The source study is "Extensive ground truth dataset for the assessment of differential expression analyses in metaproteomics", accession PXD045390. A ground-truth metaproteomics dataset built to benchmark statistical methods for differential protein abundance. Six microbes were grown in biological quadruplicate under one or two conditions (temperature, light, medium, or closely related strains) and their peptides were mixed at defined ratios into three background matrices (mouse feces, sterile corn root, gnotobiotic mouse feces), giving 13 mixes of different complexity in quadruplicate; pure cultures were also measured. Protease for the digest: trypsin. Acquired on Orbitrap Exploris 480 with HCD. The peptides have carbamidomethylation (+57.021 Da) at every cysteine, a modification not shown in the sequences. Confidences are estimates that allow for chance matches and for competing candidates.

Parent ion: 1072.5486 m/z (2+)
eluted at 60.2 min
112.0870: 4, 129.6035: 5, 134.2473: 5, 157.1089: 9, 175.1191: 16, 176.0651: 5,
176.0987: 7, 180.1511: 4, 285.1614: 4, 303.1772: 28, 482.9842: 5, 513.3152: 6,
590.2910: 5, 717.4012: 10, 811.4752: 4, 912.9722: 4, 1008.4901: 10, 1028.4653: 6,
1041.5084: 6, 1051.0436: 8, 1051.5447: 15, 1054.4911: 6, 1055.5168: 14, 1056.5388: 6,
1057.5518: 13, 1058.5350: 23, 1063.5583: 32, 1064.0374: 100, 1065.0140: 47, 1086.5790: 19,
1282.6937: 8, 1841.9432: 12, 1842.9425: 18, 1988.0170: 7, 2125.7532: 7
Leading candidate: RVSAVGFGPSQPVASNASEAGR
Confidence in the match: 90%
Modifications: none | Cleavages seen: 8 of 21 | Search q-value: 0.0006 | Observed mass: 2143.083 Da | Residues whose order the peaks leave open: V2-V5, G6-F7, G8-Q11, P12-V13, A14-N16, A17-E19, A20-G21
Fragment ions: R-NH3 immonium at 112.0870; y1-H2O at 157.1089; y1 at 175.1191; y3 at 303.1772; b5 at 513.3152; y6 at 590.2910; b7 at 717.4012; y11-NH3 at 1041.5084; y11 at 1058.5350; precursor-H2O++ at 1063.5583; precursor-NH3++ at 1064.0374; b11 at 1086.5790; b13 at 1282.6937; b19 at 1841.9432; b19 iso1 at 1842.9425; y21 at 1988.0170